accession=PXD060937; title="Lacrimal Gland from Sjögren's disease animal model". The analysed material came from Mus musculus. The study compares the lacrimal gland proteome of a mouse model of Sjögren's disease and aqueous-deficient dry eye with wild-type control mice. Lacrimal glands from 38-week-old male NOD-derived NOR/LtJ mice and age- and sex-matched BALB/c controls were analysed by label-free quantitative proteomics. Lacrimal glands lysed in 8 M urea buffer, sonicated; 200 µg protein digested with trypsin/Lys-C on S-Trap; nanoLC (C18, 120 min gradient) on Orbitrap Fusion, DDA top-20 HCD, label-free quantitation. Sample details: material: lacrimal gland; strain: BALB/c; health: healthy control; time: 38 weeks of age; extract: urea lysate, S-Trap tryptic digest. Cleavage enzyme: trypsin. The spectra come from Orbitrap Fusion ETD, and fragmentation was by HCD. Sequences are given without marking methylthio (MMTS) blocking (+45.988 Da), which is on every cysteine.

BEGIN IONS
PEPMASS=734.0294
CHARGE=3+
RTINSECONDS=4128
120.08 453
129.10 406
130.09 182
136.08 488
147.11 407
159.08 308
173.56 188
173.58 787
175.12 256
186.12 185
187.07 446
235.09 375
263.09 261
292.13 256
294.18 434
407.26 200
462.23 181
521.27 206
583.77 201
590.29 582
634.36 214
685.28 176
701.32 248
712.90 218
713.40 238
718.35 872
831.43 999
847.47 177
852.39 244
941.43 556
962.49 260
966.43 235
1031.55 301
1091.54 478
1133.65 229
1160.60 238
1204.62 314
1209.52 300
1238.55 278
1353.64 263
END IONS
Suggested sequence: KQPEAEEEVESILQQEASR
Reliability: 0.90
Calculated mass: 2199.0655 Da; Mass error: +0.4 ppm; Explained intensity: 36%; Protein: Unconventional myosin-Va (Myo5c, E9Q1F5); Position in protein: 1294-1312; Protein's organism: Mus musculus; Observed mass: 2199.066 Da; Residues the ladder does not order: K1-E8, S11-I12, E16-S18
Assigned peaks:
y1+	175.12
y4+	462.23
y5+	590.29
y6+	718.35
y7+	831.43
y9+	1031.55
y10+	1160.60
b8+	941.43
y6-NH3+	701.32
b2-H2O++	120.08
b11-H2O+	1238.55